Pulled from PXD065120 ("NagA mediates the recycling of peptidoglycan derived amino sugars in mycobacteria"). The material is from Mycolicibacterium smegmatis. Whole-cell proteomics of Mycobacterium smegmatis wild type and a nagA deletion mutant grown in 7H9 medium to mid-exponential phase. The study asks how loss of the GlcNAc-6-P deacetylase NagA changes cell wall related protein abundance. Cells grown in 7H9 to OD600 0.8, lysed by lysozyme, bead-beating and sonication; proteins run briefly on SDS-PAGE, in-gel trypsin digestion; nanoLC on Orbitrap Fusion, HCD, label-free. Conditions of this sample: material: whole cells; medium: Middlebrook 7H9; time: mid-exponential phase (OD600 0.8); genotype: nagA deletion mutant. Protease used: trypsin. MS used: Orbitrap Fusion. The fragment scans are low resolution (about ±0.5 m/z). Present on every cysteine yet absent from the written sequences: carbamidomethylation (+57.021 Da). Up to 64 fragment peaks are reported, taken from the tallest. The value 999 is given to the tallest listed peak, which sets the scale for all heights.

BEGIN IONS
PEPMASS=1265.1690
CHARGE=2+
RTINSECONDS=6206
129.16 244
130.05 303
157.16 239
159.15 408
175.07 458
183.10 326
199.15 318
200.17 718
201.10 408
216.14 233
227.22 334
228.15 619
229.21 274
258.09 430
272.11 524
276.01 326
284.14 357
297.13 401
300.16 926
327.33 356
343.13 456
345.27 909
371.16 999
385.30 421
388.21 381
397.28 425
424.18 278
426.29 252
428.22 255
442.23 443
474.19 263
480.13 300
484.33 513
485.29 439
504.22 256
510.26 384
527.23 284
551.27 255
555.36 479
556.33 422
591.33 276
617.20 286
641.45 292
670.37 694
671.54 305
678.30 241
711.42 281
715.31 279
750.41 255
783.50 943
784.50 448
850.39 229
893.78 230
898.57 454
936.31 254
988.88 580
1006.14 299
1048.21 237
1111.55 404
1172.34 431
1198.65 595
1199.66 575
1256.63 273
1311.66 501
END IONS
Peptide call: ADIALAAGADVLHLGQDDLPLDVAR
Estimated probability: 99%
PTMs: none; Mass error: -0.0 ppm; Bond coverage: 12 of 24; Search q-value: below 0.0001; Residues the ladder does not order: A1-D2, A7-H13, G15-D17, P20-D22, V23-A24
Peak labels:
ion	m/z
y1-H2O	157.16
a2	159.15
y1	175.07
y2-H2O	228.15
a3	272.11
b3	300.16
y3-H2O	327.33
y3	345.27
b4	371.16
b5	484.33
b6	555.36
y6	670.37
y6 M+1	671.54
y7	783.50
y7 M+1	784.50
y8	898.57
y23^2+	1172.34
y11	1198.65
y12	1311.66